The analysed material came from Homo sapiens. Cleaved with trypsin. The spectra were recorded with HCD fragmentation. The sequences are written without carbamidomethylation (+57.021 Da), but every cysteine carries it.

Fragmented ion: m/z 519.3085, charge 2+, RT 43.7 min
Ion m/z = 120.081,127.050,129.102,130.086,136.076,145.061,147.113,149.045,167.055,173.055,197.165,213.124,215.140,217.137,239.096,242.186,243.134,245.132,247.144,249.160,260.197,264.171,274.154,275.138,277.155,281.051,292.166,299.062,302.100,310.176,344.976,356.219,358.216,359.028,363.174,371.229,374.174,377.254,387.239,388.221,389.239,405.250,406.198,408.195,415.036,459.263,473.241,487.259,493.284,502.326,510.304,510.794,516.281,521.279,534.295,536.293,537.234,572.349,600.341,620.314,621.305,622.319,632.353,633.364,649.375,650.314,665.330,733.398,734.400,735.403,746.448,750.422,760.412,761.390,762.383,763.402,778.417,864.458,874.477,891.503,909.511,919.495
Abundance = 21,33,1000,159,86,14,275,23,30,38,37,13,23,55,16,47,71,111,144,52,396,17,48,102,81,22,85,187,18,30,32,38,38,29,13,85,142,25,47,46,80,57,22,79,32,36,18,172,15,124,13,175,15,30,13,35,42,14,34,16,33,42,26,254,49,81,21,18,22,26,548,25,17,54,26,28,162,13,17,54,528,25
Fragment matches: 147.113 -> y1 | 260.197 -> y2 | 389.239 -> y3 | 502.326 -> y4 | 633.364 -> y5 | 746.448 -> y6 | 909.511 -> y7 | 292.166 -> b2 | 405.250 -> b3 | 536.293 -> b4 | 649.375 -> b5 | 778.417 -> b6 | 891.503 -> b7 | 129.102 -> y1-H2O | 130.086 -> y1-NH3 | 242.186 -> y2-H2O | 371.229 -> y3-H2O | 274.154 -> b2-H2O | 275.138 -> b2-NH3 | 387.239 -> b3-H2O | 388.221 -> b3-NH3 | 632.353 -> b5-NH3 | 760.412 -> b6-H2O | 761.390 -> b6-NH3 | 874.477 -> b7-NH3 | 264.171 -> a2 | 377.254 -> a3 | 750.422 -> a6 | 510.304 -> p-H2O(2+) | 510.794 -> p-NH3(2+) | 215.140 -> int. LE-CO | 217.137 -> int. IM-CO | 243.134 -> int. LE | 245.132 -> int. IM | 249.160 -> int. YI-CO | 277.155 -> int. YI | 356.219 -> int. LEI | 358.216 -> int. IML | 374.174 -> int. MLE | 408.195 -> int. YIM | 487.259 -> int. IMLE | 521.279 -> int. YIML | 136.076 -> immonium Y
Call: KYIMLEIK 0.99
Chemical formula: C49H84N10O12S | Precursor mass error: +3.2 ppm | Explained intensity: 81% | Taxon: Homo sapiens | Neutral mass: 1036.602 Da | Residues the ladder does not order: none